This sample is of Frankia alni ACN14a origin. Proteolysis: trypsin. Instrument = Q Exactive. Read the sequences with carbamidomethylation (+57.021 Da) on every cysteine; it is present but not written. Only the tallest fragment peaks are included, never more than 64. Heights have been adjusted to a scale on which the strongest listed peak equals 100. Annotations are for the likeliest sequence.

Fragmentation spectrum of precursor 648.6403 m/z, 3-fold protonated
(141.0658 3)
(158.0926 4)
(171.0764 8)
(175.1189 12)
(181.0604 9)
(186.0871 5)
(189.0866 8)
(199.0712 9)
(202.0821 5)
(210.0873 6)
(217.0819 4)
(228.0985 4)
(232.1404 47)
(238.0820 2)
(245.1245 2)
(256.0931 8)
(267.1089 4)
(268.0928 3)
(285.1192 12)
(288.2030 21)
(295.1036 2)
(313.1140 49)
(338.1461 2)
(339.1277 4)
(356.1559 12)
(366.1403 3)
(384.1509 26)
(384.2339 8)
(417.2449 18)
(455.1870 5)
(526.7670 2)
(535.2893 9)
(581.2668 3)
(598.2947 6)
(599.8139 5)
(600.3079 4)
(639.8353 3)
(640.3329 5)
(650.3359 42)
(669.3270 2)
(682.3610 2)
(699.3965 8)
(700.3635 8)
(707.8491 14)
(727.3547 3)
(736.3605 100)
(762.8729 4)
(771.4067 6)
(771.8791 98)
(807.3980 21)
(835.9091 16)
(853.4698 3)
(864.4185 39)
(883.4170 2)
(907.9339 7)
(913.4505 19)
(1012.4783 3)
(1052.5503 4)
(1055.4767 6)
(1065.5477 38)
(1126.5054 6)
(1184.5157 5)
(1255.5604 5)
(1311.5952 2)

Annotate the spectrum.
y1 at 175.1189; y2 at 288.2030; y3 at 417.2449; y6 at 700.3635; y7 at 771.4067; y10++ at 535.2893; y11++ at 599.8139; y12++ at 650.3359; y13++ at 707.8491; y14++ at 736.3605; y15++ at 771.8791; y16++ at 807.3980; y17++ at 835.9091; y18++ at 864.4185; y19++ at 907.9339; b2 at 217.0819; y1-NH3 at 158.0926; y10-NH3 at 1052.5503; y14-H2O++ at 727.3547; y15-H2O++ at 762.8729; b2-H2O at 199.0712; b3-H2O at 256.0931; b4-H2O at 313.1140; b5-H2O at 384.1509; b6-H2O at 455.1870; a2 at 189.0866; int(GGA) at 186.0871; int(SGG) at 202.0821

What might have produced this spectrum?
{"ESGGAAGDTEAARAPADELR": "confident"}

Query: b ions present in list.
b2.